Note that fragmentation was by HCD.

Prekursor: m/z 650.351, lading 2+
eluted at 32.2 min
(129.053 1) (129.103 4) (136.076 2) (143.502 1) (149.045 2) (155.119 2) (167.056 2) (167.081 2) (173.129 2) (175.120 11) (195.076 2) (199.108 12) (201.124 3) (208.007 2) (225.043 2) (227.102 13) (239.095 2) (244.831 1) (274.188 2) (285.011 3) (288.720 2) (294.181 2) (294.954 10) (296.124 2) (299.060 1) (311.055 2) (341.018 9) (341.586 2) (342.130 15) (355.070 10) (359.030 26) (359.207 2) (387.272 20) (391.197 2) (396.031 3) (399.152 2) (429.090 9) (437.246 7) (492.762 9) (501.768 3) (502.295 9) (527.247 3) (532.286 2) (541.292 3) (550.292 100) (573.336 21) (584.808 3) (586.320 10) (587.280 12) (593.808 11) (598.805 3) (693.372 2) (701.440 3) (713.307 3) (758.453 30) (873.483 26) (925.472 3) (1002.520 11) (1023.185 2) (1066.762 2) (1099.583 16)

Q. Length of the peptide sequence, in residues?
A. Length: 12 residues.

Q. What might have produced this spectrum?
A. LSPEDGKADIVR, firm

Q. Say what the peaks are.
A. 173.13 a2+, 175.12 y1+, 199.11 internal PE-CO, 201.12 b2+, 227.10 internal PE, 274.19 y2+, 342.13 internal PED, 387.27 y3+, 399.15 internal PEDG, 437.25 y8++, 492.76 y9-H2O++, 501.77 y9++, 502.30 y4+, 527.25 internal PEDGK, 541.29 y10-H2O++, 550.29 y10++, 573.34 y5+, 584.81 y11-H2O++, 593.81 y11++, 701.44 y6+, 758.45 y7+, 873.48 y8+, 1002.52 y9+, 1099.58 y10+

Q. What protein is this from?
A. Dehydrodolichyl diphosphate synthase complex subunit NUS1 (NUS1, Q96E22), residues 191 to 202.